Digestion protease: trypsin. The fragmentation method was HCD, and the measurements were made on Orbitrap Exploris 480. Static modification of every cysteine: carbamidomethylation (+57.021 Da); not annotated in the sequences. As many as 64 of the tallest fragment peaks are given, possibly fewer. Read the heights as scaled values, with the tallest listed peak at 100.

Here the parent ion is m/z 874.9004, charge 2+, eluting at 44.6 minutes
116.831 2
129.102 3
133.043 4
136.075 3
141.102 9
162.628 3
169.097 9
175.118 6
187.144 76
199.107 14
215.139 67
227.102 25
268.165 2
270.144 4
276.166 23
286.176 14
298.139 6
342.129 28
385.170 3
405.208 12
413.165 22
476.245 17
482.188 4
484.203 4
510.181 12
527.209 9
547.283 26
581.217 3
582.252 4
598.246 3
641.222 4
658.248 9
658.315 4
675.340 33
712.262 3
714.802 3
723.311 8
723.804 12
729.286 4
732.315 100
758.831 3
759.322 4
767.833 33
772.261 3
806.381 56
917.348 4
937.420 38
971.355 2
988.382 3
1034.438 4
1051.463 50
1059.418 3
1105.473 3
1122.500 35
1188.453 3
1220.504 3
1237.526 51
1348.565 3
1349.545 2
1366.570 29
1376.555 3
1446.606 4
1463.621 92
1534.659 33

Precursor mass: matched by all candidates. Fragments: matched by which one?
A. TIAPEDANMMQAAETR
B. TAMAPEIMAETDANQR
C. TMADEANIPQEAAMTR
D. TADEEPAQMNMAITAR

A

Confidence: secure, 99%
Ion assignments: 175.118 (y1); 276.166 (y2); 405.208 (y3); 476.245 (y4); 547.283 (y5); 675.340 (y6); 806.381 (y7); 937.420 (y8); 1051.463 (y9); 1122.500 (y10); 1237.526 (y11); 1366.570 (y12); 1463.621 (y13); 732.315 (y13++); 1534.659 (y14); 767.833 (y14++); 215.139 (b2); 286.176 (b3); 658.315 (y6-NH3); 1034.438 (y9-NH3); 1105.473 (y10-NH3); 1220.504 (y11-NH3); 1348.565 (y12-H2O); 1349.545 (y12-NH3); 1446.606 (y13-NH3); 723.311 (y13-H2O++); 723.804 (y13-NH3++); 758.831 (y14-H2O++); 759.322 (y14-NH3++); 268.165 (b3-H2O); 187.144 (a2); 141.102 (internal AP-CO); 169.097 (internal AP); 199.107 (internal PE-CO); 227.102 (internal PE); 298.139 (internal APE); 342.129 (internal PED); 413.165 (internal APED); 527.209 (internal PEDAN); 658.248 (internal PEDANM)